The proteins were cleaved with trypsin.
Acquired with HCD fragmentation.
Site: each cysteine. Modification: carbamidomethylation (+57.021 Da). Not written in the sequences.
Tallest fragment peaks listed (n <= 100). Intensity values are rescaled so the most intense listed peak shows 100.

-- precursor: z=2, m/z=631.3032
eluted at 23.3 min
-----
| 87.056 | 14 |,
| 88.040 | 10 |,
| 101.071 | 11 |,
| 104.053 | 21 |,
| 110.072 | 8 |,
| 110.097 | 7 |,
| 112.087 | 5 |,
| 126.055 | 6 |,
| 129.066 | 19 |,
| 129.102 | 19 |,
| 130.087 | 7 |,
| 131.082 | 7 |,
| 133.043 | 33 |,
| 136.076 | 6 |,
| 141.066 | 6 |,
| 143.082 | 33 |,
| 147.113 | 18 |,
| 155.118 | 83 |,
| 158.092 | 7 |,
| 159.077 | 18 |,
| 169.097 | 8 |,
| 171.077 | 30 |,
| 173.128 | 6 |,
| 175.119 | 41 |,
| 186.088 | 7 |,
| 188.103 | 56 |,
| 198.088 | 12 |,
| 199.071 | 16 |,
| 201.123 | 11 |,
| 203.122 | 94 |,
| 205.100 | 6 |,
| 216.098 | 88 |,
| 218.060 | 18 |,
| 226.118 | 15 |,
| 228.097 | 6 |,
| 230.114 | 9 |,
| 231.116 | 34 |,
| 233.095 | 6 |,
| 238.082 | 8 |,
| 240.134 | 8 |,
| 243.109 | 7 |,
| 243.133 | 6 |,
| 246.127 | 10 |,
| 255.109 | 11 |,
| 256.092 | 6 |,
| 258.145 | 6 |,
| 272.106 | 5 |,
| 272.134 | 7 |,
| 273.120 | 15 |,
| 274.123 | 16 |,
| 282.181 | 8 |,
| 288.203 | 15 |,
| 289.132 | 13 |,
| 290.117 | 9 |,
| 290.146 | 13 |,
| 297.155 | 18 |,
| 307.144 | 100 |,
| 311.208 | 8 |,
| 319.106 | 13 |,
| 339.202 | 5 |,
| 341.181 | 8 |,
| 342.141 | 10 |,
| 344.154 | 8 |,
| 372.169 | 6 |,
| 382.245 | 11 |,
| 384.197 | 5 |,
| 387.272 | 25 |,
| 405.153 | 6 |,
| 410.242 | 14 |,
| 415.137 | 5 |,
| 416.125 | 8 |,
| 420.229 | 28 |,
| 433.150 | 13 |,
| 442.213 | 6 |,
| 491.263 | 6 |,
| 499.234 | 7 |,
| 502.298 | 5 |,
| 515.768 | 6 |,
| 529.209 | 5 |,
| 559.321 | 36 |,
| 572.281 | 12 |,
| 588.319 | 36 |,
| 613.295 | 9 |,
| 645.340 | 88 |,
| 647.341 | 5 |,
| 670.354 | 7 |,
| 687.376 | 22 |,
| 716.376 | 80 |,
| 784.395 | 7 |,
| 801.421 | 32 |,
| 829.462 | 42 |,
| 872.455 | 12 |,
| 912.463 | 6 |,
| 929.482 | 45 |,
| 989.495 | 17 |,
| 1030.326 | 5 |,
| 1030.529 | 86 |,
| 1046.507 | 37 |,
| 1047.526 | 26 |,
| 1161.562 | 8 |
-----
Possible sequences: {"NTGCLAGPAICK": "90%"}
Chemical formula: C51H88N16O17S2; Theoretical neutral mass: 1260.5955 Da; Precursor error: -2.9 ppm; Intensity explained: 45%; Bond coverage: 10 of 11; Measured neutral mass: 1260.592 Da
Explained peaks:
- y1, 147.113
- y2, 307.144
- y3, 420.229
- y4, 491.263
- y5, 588.319
- y6, 645.340
- y7, 716.376
- y8, 829.462
- y9, 989.495
- y10, 1046.507
- b2, 216.098
- b3, 273.120
- b4, 433.150
- y1-H2O, 129.102
- y1-NH3, 130.087
- y2-H2O, 289.132
- y2-NH3, 290.117
- b2-H2O, 198.088
- b2-NH3, 199.071
- b3-H2O, 255.109
- b3-NH3, 256.092
- b4-H2O, 415.137
- b4-NH3, 416.125
- b5-NH3, 529.209
- a1, 87.056
- a2, 188.103
- a4, 405.153
- internal-AGP, 226.118
- internal-PAI, 282.181
- internal-AGPA, 297.155
- internal-TGC, 319.106
- internal-LAGP, 339.202
- internal-PAIC, 442.213
- imm. C(cam), 133.043
Apparently also in the isolation window: VMTGANQGDVLR/2 at m/z 630.82, with y1 175.119, b2 231.116, y2 288.203, y3 387.272, y4 502.298, y5 559.321, y6 687.376, y7 801.421, y8 872.455, y9 929.482, y10 1030.529, y11 1161.562